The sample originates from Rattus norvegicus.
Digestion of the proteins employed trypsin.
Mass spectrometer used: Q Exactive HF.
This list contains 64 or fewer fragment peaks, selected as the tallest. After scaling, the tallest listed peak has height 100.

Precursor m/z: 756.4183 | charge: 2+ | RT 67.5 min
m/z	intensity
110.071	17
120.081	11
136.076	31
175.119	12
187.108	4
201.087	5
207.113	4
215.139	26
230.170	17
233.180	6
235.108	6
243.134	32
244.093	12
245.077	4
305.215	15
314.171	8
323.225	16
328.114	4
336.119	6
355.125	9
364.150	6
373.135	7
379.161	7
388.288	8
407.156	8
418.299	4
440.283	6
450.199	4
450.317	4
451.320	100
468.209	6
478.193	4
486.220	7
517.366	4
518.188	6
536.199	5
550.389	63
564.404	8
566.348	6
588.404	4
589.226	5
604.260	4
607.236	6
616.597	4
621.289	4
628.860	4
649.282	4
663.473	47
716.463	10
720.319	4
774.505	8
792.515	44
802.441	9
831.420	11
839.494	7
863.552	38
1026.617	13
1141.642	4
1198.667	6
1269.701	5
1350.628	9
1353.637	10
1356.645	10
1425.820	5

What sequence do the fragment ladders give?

Precursor (2+) at m/z 756.4183: neutral mass 1510.822 Da.

y series | from C-terminus | start H2O + H+ (19.018):
y1 451.320: +432.302 = K(+304.21)
y2 550.389: +99.069 = V
y3 663.473: +113.084 = L/I
y4 792.515: +129.042 = E
y5 863.552: +71.037 = A
y6 1026.617: +163.065 = Y
y7 1141.642: +115.025 = D
y8 1198.667: +57.025 = G
y9 1269.701: +71.034 = A
From the final y ion to the full peptide (MH+): 242.13 = possibly E + L/I (order not shown)

b ladder (N-terminus first), start = proton (1.007):
b2 243.134: +242.127 = possibly E + L/I (order not shown)
b3 314.171: +71.037 = A
b5 486.220: +172.049 = possibly D + G (order not shown)
b6 649.282: +163.062 = Y
b7 720.319: +71.037 = A

Together the steps give [242.127]AGDYAELVK[+304.2071], with each open stretch written as its mass. Leu and Ile weigh the same, so both are written L.

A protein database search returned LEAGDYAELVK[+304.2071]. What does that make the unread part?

242.127: LE, 242.127 by calculation
The whole peptide comes to 1510.820 Da, against 1510.822 measured.

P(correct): 99%
Peak annotations: 451.320 y1, 550.389 y2, 663.473 y3, 792.515 y4, 863.552 y5, 243.134 b2, 136.076 imm. Y, 215.139 a2, 305.215 tag ion, 1026.617 y6, 244.093 internal AGD, 774.505 y4-H2O, 314.171 b3, 407.156 internal AGDY, 373.135 internal EAGD, 486.220 b5, 1198.667 y8, 235.108 internal YA, 468.209 b5-H2O, 364.150 internal YAE, 336.119 internal GDY, 201.087 internal EA, 1269.701 y9, 649.282 b6, 621.289 a6, 1141.642 y7, 207.113 internal YA-CO, 720.319 b7